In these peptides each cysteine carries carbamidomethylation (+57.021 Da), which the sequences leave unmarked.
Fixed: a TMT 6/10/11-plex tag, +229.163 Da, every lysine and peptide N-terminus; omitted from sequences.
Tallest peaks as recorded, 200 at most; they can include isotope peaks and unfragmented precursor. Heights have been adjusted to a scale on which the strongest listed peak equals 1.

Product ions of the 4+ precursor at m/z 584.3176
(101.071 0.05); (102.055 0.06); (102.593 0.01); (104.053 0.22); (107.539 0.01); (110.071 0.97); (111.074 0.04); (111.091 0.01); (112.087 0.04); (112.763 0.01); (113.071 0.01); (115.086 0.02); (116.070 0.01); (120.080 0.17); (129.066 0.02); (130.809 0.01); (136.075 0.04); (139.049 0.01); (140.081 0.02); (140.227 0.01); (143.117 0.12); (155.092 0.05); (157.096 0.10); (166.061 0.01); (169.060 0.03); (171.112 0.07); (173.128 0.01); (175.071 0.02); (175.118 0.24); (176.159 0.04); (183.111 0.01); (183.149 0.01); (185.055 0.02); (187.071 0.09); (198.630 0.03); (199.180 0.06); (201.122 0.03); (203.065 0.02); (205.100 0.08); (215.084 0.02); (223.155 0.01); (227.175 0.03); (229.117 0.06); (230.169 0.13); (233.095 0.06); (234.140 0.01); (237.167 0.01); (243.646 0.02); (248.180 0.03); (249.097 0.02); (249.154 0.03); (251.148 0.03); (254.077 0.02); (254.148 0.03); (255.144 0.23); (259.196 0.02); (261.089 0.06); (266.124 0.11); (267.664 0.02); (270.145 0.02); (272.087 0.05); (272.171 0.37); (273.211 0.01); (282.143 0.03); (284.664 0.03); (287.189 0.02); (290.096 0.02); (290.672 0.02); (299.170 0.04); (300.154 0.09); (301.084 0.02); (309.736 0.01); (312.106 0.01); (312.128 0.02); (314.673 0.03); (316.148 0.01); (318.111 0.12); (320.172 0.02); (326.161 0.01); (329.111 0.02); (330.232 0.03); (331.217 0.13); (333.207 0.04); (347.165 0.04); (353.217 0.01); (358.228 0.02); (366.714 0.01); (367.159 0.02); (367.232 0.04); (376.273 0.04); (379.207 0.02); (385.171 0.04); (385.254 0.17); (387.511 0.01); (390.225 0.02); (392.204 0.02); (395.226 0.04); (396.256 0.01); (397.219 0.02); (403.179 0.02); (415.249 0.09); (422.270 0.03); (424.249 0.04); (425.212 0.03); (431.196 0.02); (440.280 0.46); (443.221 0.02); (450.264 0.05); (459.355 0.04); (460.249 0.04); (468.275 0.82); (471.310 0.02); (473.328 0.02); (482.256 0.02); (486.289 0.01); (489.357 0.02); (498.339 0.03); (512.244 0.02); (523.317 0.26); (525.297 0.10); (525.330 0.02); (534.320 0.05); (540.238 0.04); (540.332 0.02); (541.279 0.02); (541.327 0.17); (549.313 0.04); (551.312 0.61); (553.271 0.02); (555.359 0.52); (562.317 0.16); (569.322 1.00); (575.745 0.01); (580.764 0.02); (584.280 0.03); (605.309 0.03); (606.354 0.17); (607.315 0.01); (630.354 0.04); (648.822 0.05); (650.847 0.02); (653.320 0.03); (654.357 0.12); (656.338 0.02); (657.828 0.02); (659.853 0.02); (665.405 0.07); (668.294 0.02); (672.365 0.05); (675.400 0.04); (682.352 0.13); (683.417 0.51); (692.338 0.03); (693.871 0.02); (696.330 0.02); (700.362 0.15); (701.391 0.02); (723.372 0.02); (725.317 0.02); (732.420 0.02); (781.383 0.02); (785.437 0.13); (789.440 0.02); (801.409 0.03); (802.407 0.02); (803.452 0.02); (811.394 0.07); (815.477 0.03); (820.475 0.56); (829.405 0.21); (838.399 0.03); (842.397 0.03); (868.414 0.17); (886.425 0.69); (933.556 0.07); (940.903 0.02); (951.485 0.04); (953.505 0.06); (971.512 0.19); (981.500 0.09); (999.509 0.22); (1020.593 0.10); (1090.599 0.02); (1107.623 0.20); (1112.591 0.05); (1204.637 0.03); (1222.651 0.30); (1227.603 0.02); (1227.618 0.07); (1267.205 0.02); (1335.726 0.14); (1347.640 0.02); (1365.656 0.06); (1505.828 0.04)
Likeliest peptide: THTMEGLIDSSLHQGIIPR
Reliability: confident, 99%
Chemical formula: C98[13C]4H169N28[15N]O31S | Calculated monoisotopic mass: 2333.2365 Da | Share of listed intensity explained: 76% | Bonds covered: 18 of 18 | From protein: Kinesin-like protein (NEMVEDRAFT_v1g227907, A7RG40) | Species: Nematostella vectensis | Measured neutral mass: 2333.241 Da | Residues whose order the peaks leave open: none
Matched peaks: immonium Q at 101.071, immonium E at 102.055, immonium M at 104.053, immonium H at 110.071, immonium H isotope at 111.074, immonium R-17 at 112.087, int. GL-28 at 143.117, int. EG-18 at 169.060, int. GL at 171.112, int. SL-28 at 173.128, int. SS at 175.071, y1 at 175.118, int. SL-18 at 183.111, int. DS-18 at 185.055, int. EG at 187.071, int. LI-28 at 199.180, int. SL at 201.122, int. DS at 203.065, int. TM-28 at 205.100, int. TM-18 at 215.084, int. LH-28 at 223.155, int. LI at 227.175, int. ID at 229.117, cleaved tag at 230.169, int. TM at 233.095, int. LH at 251.148, y2-17 at 255.144, int. ME at 261.089, int. HQ at 266.124, int. DSS-18 at 272.087, y2 at 272.171, int. EGL-18 at 282.143, int. DSS at 290.096, int. QGI at 299.170, int. EGL at 300.154, int. IDS at 316.148, int. MEG at 318.111, b1 at 331.217, int. LHQ at 379.207, y3 at 385.254, int. IDSS at 403.179, int. SSLH at 425.212, int. MEGL at 431.196, a2 at 440.280, b2-18 at 450.264, b2 at 468.275, y4 at 498.339, a3 at 541.327, b3-18 at 551.312, y5 at 555.359, b3 at 569.322, b9-18^2 at 605.309, b10-18^2 at 648.822, b10^2 at 657.828, y12-17^2 at 659.853, a4 at 672.365, b4-18 at 682.352, y6 at 683.417, b11-18^2 at 692.338, b4 at 700.362, a5 at 801.409, a5 isotope at 802.407, y7-17 at 803.452, b5-18 at 811.394, y7 at 820.475, b5 at 829.405, b6-18 at 868.414, b6 at 886.425, y8 at 933.556, a7 at 971.512, b7-18 at 981.500, b7 at 999.509, y9 at 1020.593, y10-17 at 1090.599, y10 at 1107.623, b8 at 1112.591, y11-18 at 1204.637, y11 at 1222.651, b9 at 1227.618, y12 at 1335.726, y14 at 1505.828

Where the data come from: The biological source of the sample is Nematostella vectensis. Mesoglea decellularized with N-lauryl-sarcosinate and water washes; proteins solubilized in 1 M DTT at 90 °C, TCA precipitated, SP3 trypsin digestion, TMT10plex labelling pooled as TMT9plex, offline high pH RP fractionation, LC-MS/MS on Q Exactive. Sample details: material: decellularized mesoglea (extracellular matrix). The protein sample was treated with trypsin for digestion. The measurements were made on Q Exactive.